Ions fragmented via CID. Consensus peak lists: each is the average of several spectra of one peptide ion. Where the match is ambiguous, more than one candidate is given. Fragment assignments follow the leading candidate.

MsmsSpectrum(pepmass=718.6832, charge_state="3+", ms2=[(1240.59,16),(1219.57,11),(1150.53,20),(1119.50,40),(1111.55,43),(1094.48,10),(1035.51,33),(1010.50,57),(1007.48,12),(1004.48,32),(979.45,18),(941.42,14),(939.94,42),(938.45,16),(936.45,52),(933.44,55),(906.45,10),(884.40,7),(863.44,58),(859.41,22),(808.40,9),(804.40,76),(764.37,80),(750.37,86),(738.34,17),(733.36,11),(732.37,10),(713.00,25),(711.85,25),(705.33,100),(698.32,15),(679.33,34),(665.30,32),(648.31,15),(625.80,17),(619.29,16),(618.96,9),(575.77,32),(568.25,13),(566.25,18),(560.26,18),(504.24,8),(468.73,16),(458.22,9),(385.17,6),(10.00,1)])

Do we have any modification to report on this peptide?
Nope.

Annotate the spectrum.
* 648.31 = y5
* 705.33 = y6
* 804.40 = y7
* 933.44 = y8
* 1004.48 = y9
* 1119.50 = y10
* 560.26 = y10^2
* 738.34 = y13^2
* 859.41 = y15^2
* 618.96 = y16^3
* 566.25 = b5
* 679.33 = b6
* 750.37 = b7
* 936.45 = b8
* 468.73 = b8^2
* 1035.51 = b9
* 1150.53 = b10
* 575.77 = b10^2
* 939.94 = b17^2
* 458.22 = y8-H2O^2
* 732.37 = b7-H2O
* 713.00 = parent-NH3^3
* 619.29 = y16^3 iso1

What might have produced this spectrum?
1. LGEHEIAWVDAEVGKEDEK (prob. 99%)